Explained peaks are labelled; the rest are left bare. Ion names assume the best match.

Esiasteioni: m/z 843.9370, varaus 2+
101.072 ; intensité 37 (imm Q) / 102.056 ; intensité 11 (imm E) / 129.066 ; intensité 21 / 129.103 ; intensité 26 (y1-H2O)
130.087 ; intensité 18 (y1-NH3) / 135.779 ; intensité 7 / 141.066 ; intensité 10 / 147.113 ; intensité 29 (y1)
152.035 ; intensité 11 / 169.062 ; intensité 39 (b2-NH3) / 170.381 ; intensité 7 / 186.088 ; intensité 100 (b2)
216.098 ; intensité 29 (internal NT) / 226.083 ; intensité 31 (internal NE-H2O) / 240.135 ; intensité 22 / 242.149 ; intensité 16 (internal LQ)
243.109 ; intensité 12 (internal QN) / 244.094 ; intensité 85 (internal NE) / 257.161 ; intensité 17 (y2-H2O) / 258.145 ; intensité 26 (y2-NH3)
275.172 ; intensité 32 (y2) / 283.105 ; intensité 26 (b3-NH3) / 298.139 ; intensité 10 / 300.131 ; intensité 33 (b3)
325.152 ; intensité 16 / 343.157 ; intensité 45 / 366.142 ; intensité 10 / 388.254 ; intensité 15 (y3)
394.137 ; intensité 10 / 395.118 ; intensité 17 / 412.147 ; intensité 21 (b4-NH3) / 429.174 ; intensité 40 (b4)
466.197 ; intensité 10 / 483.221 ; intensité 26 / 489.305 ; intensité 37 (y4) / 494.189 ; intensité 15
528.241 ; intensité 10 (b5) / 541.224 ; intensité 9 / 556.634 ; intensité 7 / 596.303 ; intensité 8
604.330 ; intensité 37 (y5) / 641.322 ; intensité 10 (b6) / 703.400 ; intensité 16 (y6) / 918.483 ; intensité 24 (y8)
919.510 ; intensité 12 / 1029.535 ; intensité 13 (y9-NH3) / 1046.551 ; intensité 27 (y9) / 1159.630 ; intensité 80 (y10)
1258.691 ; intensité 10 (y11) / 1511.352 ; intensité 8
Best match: GQNEVLQNTVDTLQK
Conf.: 99%
Modified residues: none; Monoisotopic mass: 1685.8584 Da; Mass error: +0.6 ppm; Share of listed intensity explained: 76%; Bond coverage: 12 of 14; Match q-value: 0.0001; From protein: Cell division coordinator CpoB (cpoB, Q0K7W7); Species: Cupriavidus necator; Order not shown by the fragments: G1-Q2, N8-T9

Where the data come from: The biological material was derived from Cupriavidus necator H16. Sample details: strain: Re2058/pCB113 (derived from H16); material: promoter pull-down eluate from crude protein extract; medium: mineral salts medium with canola oil and urea; treatment: promoter DNA pull-down. Protease for the digest: trypsin. Tandem mass spectra were obtained on Q Exactive HF. Where isotope peaks gave a fragment's charge, it was converted to its singly charged m/z.